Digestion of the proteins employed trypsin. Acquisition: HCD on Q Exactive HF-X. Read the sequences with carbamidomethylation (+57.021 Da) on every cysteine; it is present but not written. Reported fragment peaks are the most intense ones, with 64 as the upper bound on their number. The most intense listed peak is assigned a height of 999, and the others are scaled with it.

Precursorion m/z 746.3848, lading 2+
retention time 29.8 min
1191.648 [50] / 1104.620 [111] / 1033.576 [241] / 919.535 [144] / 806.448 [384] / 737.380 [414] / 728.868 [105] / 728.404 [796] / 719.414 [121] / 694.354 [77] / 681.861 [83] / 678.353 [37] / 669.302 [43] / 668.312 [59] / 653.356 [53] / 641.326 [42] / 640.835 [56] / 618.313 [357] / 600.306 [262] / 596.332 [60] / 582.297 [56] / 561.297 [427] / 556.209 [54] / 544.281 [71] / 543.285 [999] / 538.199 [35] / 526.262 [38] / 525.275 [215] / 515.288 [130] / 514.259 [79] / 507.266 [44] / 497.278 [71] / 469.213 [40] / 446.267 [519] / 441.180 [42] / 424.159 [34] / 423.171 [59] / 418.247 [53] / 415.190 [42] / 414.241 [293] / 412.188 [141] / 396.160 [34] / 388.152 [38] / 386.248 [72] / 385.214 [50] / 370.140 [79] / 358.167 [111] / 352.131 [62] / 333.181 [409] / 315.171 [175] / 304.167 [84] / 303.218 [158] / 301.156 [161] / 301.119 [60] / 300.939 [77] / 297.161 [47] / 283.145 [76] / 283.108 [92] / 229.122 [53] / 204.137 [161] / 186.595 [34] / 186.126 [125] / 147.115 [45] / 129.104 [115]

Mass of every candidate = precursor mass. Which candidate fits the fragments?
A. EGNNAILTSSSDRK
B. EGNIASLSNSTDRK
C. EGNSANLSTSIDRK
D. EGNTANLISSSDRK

Final answer: C, EGNSANLSTSIDRK.

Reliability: 99%
Interpreted peaks: 147.115 [y1], 303.218 [y2], 418.247 [y3], 719.414 [y6], 806.448 [y7], 919.535 [y8], 1033.576 [y9], 1104.620 [y10], 1191.648 [y11], 596.332 [y11²⁺], 653.356 [y12²⁺], 681.861 [y13²⁺], 301.119 [b3], 388.152 [b4], 129.104 [y1-H2O], 283.108 [b3-H2O], 370.140 [b4-H2O], 441.180 [b5-H2O], 556.209 [b6-NH3], 668.312 [b7-H2O], 737.380 [precursor-H2O²⁺], 297.161 [int NLS-H2O], 315.171 [int NLS]